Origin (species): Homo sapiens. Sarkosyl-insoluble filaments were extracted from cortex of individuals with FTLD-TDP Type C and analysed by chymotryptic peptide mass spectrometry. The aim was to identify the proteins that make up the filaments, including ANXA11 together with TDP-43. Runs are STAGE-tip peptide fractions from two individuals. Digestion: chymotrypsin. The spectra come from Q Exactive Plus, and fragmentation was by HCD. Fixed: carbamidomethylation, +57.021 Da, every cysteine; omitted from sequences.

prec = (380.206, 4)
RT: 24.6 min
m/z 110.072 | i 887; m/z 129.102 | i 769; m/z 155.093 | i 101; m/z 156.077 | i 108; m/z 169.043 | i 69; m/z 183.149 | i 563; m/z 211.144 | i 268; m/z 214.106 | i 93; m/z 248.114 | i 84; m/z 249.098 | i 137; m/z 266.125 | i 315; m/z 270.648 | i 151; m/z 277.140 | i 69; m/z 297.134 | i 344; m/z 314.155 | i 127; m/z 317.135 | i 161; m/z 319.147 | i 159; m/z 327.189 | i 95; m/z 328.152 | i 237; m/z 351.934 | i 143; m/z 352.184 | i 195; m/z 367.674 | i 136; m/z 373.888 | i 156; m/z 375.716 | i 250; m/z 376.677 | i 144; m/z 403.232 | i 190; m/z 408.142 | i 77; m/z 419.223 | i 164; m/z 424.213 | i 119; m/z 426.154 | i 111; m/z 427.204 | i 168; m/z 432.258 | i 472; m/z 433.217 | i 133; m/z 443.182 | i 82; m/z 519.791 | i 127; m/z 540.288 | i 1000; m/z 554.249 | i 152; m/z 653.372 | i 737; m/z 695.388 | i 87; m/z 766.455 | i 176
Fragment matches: 403.23 -> y3 +RDL, 540.29 -> y4 +H, 270.65 -> y4++, 653.37 -> y5 +I, 327.19 -> y5++, 766.46 -> y6 +I, 432.26 -> y7++ +P, 266.13 -> b2 +HQ, 426.15 -> b3 +C, 554.25 -> b4 +K, 328.15 -> b5++ +T, 376.68 -> b6++ +P, 433.22 -> b7++ +I, 248.11 -> b2-H2O, 249.10 -> b2-NH3, 408.14 -> b3-H2O, 319.15 -> b5-H2O++, 367.67 -> b6-H2O++, 424.21 -> b7-H2O++, 183.15 -> int. PI-CO, 211.14 -> int. PI, 110.07 -> immonium H
First choice: HQCKTPIIHRDL 99%
Explained intensity: 66%
Backbone bonds with an ion: 8 of 11
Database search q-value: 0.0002
Residues the ladder does not order: H1-Q2, R10-L12